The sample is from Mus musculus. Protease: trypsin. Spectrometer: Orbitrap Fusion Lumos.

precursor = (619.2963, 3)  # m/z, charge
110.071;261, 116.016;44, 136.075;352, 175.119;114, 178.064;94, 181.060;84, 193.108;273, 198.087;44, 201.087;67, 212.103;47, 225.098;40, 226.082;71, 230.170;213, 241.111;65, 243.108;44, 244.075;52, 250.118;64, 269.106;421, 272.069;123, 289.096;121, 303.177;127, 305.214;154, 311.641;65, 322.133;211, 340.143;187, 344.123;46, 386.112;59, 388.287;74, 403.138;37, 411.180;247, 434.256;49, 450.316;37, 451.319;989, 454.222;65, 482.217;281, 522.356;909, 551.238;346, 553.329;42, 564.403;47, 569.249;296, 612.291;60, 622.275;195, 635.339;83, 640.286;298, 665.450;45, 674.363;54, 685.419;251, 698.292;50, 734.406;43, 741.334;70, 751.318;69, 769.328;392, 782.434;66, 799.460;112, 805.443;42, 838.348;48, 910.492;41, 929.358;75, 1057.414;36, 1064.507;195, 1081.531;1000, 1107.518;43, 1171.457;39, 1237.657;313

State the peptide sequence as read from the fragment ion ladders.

Charge 3+ and m/z 619.2963 put the neutral mass of the precursor at 1854.867 Da.

The y series goes from the C-terminus, and its starting value is water plus a proton (19.018):
y1 451.319: +432.301 = K(+304.21)
y2 522.356: +71.037 = A
y3 685.419: +163.063 = Y
y4 799.460: +114.041 = N
Going from the last y ion to the whole peptide (MH+): 1056.41 = a gap of unknown composition

b series, N-terminal residue first, counted from a proton (1.007):
b2 269.106: +268.099 = a gap consistent with H + M
b3 340.143: +71.037 = A
b4 411.180: +71.037 = A
b5 482.217: +71.037 = A
b6 569.249: +87.032 = S
b7 640.286: +71.037 = A
b8 769.328: +129.042 = E
b9 929.358: +160.030 = C(+57.02)
b10 1057.414: +128.056 = Q
b11 1171.457: +114.043 = N
Remainder from the last b ion to MH+ minus water: 666.41 = a gap of unknown composition

Together the steps give (268.099 Da)AAASAEC[Carbamidomethyl]QNYAK[TMTpro], with each open stretch written as its mass.

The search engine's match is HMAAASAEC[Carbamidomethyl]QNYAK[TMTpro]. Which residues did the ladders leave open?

- HM: calculated 268.099, observed 268.099
Peptide mass: 1854.868 Da (calculated).

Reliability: near certain, 99%
Fragment assignments:
451.319 → y1
522.356 → y2
269.106 → b2
769.328 → b8
136.075 → immonium Y
551.238 → b6-H2O
640.286 → b7
569.249 → b6
482.217 → b5
110.071 → immonium H
685.419 → y3
411.180 → b4
322.133 → b3-H2O
622.275 → b7-H2O
340.143 → b3
305.214 → whole tag
289.096 → int C[Carbamidomethyl]Q
799.460 → y4
929.358 → b9
741.334 → a8
751.318 → b8-H2O
201.087 → int AE
782.434 → y4-NH3
454.222 → a5
241.111 → a2
311.641 → b7-H2O++
612.291 → a7
243.108 → int QN
910.492 → y5-NH3
1171.457 → b11
403.138 → int C[Carbamidomethyl]QN
1057.414 → b10